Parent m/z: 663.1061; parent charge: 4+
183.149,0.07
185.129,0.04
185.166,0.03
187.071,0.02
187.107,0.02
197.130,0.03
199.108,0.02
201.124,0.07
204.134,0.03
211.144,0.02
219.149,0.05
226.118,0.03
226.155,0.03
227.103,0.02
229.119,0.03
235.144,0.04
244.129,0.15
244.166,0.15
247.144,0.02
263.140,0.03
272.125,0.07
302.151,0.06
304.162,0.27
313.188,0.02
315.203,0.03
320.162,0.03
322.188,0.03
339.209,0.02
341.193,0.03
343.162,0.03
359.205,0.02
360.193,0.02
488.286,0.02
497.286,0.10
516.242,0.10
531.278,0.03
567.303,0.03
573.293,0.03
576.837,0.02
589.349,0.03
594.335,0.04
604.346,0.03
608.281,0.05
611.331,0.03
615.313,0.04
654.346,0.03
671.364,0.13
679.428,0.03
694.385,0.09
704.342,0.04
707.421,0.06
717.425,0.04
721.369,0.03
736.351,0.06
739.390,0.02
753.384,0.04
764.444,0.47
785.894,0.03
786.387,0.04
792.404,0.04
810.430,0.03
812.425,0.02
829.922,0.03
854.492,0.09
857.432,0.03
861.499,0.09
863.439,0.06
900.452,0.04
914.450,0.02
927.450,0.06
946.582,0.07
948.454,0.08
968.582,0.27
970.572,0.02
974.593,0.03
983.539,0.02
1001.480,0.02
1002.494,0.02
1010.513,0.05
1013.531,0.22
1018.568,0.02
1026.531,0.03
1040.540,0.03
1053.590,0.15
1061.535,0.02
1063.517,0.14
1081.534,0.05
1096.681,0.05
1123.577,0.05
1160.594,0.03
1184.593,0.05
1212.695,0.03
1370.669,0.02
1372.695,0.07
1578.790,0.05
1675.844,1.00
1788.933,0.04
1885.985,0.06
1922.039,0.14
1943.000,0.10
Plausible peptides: {"SGRPVPLGPIPGHREELEIVPDER": "99%"}
Modified residues: none
Formula: C116H189N35O36
Calculated monoisotopic mass: 2648.4034 Da
Error: -3.1 ppm
Share of listed intensity explained: 43%
Bond coverage: 12 of 23
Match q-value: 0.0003
Source protein: Coenzyme F420-reducing hydrogenase subunit beta (SRIMR7_36900, A0ABY3ZD63)
Taxon: Streptomyces rimosus
Explained peaks: 304.162 -> y2; 516.242 -> y4; 615.313 -> y5; 857.432 -> y7; 1578.790 -> y13; 1675.844 -> y14; 1788.933 -> y15; 1885.985 -> y16; 1943.000 -> y17; 497.286 -> b5; 594.335 -> b6; 707.421 -> b7; 764.444 -> b8; 861.499 -> b9; 974.593 -> b10; 1922.039 -> b18; 829.922 -> y14-NH3^2; 679.428 -> a7; 946.582 -> a10; 183.149 -> internal-PL-CO; 197.130 -> internal-PV; 211.144 -> internal-PL

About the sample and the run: The sample was prepared from Streptomyces rimosus subsp. rimosus. The proteins had been digested by trypsin. These spectra were measured on Q Exactive HF. Where isotope peaks gave a fragment's charge, it was converted to its singly charged m/z.